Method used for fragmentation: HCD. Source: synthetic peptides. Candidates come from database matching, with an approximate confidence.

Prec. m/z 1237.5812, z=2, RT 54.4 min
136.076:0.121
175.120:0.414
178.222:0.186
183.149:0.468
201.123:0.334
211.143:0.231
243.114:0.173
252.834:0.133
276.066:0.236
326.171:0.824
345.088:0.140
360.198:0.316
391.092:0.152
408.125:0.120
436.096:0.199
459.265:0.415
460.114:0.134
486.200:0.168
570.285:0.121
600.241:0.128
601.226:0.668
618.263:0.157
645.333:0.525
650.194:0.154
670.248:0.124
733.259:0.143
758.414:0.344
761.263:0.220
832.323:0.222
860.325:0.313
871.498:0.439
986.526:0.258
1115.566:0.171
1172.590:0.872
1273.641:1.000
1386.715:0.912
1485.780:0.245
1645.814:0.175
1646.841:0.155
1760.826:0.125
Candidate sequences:
1. DIPLDC[Carbamidomethyl]DC[Carbamidomethyl]VLTGEDILGEVANR (confidence 0.99)
Mods: carbamidomethylation on C6 and carbamidomethylation on C8
Molecular formula: C102H168N28O39S2
Precursor mass error: +0.5 ppm
Measured neutral mass: 2473.148 Da
Residues whose order the peaks leave open: D1-P3, L4-C6, G17-E18, A20-N21
Peak assignments:
- y1, 175.120
- int(IP-CO), 183.149
- a2, 201.123
- int(IP), 211.143
- int(DC[Carbamidomethyl]), 276.066
- b3, 326.171
- y3, 360.198
- int(DC[Carbamidomethyl]D), 391.092
- int(C[Carbamidomethyl]DC[Carbamidomethyl]), 436.096
- y4, 459.265
- int(PLDC[Carbamidomethyl]), 486.200
- int(PLDC[Carbamidomethyl]D), 601.226
- y6, 645.333
- y7, 758.414
- y8, 871.498
- y9, 986.526
- y10, 1115.566
- y11, 1172.590
- y12, 1273.641
- y13, 1386.715
- y14, 1485.780
- y15, 1645.814
- y16, 1760.826